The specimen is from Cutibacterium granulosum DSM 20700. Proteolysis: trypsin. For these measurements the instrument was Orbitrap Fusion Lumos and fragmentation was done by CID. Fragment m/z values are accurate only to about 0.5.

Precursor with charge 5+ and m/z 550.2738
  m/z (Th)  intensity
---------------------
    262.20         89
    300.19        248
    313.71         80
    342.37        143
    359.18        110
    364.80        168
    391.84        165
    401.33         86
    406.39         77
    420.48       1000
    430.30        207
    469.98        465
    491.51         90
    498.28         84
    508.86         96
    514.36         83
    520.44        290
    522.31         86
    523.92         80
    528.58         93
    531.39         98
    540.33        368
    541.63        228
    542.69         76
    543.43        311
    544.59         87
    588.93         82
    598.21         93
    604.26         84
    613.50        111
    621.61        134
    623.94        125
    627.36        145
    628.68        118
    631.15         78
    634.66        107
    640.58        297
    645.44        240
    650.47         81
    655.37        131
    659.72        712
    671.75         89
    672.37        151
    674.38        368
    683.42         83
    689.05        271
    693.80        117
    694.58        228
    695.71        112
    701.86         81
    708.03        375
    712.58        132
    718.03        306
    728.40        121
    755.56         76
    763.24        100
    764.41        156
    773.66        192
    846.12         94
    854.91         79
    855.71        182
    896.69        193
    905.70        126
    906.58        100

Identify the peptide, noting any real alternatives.
IGGHYVTTGYNHASSYTVGVGQHVSR, 0.99

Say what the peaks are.
y2 262.20, y5++ 313.71, y6++ 342.37, b7++ 364.80, y8++ 420.48, y9++ 469.98, y4 498.28, y10++ 520.44, b6 627.36, y19+++ 674.38, y6 683.42, y20+++ or b21+++ 708.03, b7 728.40, y7-H2O or b15-H2O++ 764.41, b15++ 773.66, b16++ 854.91, b17++ 905.70